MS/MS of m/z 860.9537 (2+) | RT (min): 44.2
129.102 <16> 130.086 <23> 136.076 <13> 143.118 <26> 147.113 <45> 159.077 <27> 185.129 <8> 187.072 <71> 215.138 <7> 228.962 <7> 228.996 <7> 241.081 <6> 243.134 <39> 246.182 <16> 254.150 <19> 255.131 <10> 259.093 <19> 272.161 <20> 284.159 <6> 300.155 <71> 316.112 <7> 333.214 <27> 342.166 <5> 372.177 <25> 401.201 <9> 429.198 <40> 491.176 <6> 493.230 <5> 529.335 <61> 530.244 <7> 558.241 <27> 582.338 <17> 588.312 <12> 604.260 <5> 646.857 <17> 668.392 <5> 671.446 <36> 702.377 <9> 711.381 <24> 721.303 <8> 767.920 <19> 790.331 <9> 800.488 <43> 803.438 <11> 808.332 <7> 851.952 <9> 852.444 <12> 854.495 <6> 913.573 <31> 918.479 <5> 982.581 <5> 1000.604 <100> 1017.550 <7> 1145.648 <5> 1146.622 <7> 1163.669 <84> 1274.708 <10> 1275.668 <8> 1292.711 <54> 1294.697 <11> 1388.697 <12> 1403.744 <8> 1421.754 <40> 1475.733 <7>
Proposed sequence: DALEEYSIEKPISVK
Match confidence: confident, 99%
Modifications: none; Theoretical neutral mass: 1719.8931 Da; Bond coverage: 12 of 14; Neutral mass: 1719.893 Da; Residues whose order the peaks leave open: K10-I12
Identified fragments: y9 (1000.604), y10 (1163.669), b2 (187.072), b3 (300.155), y11 (1292.711), y1 (147.113), y7 (800.488), y12 (1421.754), b4 (429.198), LE internal (243.134), y6 (671.446), y8 (913.573), y3 (333.214), a2 (159.077), b5 (558.241), LEE internal (372.177), y12^2 (711.381), y1-NH3 (130.086), a3 (272.161), EE internal (259.093), y13^2 (767.920), y11^2 (646.857), y10^2 (582.338), y1-H2O (129.102), y2 (246.182), immonium Y (136.076), precursor-NH3^2 (852.444), b12 (1388.697), y14^2 (803.438), y11-H2O (1274.708), b7-H2O (790.331), a4 (401.201), y12-H2O^2 (702.377), precursor-H2O^2 (851.952), y12-H2O (1403.744), b6 (721.303), AL internal (185.129), b7 (808.332), a5 (530.244), LE-CO internal (215.138), b13 (1475.733), EE-H2O internal (241.081), y10-H2O (1145.648), EYSI internal (493.230)

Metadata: Recorded for this sample: organism: Metallosphaera javensis; material: whole cells; treatment: none (host monoculture). Digestion enzyme: trypsin. The spectra come from Orbitrap Exploris 480, and fragmentation was by HCD.